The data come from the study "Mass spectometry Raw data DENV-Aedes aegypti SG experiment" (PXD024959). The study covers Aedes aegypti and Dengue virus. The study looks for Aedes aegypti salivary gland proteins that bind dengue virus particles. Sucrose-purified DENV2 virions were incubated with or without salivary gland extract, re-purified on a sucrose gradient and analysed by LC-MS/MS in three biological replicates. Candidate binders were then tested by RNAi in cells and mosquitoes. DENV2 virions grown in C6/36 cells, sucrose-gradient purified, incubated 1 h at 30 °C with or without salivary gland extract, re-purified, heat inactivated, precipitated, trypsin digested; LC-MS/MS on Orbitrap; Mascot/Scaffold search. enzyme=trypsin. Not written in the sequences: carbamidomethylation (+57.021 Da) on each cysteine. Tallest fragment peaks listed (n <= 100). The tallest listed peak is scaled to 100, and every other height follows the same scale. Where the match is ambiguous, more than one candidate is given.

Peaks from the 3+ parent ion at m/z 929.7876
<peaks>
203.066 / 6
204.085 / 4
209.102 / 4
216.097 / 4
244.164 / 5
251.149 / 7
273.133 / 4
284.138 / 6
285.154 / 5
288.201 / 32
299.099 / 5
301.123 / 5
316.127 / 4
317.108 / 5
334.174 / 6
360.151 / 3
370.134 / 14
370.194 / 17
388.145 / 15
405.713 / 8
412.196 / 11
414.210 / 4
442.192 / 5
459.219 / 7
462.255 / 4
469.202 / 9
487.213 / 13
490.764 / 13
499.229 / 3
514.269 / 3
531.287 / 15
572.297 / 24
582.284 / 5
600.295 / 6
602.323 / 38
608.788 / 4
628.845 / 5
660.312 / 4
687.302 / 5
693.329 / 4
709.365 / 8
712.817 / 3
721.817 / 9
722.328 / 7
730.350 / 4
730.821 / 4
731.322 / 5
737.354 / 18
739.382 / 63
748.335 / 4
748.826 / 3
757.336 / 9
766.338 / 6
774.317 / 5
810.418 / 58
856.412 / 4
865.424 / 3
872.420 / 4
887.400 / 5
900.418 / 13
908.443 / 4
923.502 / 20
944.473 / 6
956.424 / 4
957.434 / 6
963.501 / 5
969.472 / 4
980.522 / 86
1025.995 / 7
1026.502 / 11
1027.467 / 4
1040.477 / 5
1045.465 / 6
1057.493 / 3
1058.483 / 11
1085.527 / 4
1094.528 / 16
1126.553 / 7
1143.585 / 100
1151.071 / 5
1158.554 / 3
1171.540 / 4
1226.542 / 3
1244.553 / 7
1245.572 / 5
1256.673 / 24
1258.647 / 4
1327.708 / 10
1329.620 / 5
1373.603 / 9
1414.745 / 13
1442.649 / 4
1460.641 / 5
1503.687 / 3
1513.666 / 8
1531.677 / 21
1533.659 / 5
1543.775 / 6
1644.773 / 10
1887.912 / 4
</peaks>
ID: SDGGAVLHYGTWESAIYGLAHANELR [99%]
Modifications: none | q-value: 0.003 | Observed mass: 2786.341 Da | Cleavage: one end was not made by the enzyme | Residues whose order the peaks leave open: S1-D2, N23-E24, L25-R26
Fragment annotation:
203.07,b2
209.10,internal AH
251.15,internal LH
285.15,internal GGAV
288.20,y2
299.10,b4-H2O
316.13,internal WE
317.11,b4
334.17,internal IYG
360.15,a5
370.13,b5-H2O
370.19,y6++
388.15,b5
405.71,y7++
414.21,internal LHY
459.22,a6
462.26,y8++
469.20,b6-H2O
487.21,b6
490.76,y9++
531.29,y4
572.30,y10++
582.28,b7-H2O
600.30,b7
602.32,y5
628.85,y11++
687.30,b13++
709.37,a8
721.82,b14-H2O++
730.82,b14++
731.32,b14++ M+1
737.35,b8
739.38,y6
757.34,b15-H2O++
766.34,b15++
810.42,y7
865.42,y15++
872.42,a9
900.42,b9
923.50,y8
944.47,y17++
957.43,b10
963.50,y9-NH3
980.52,y9
1026.00,y18++
1026.50,y18++ M+1
1040.48,b11-H2O
1058.48,b11
1085.53,y19-H2O++
1094.53,y19++
1126.55,y10-NH3
1143.59,y10
1151.07,y20++
1226.54,b12-H2O
1244.55,b12
1256.67,y11
1327.71,y12
1373.60,b13
1414.75,y13
1460.64,b14
1503.69,a15
1513.67,b15-H2O
1531.68,b15
1543.78,y14
1644.77,b16
1887.91,y17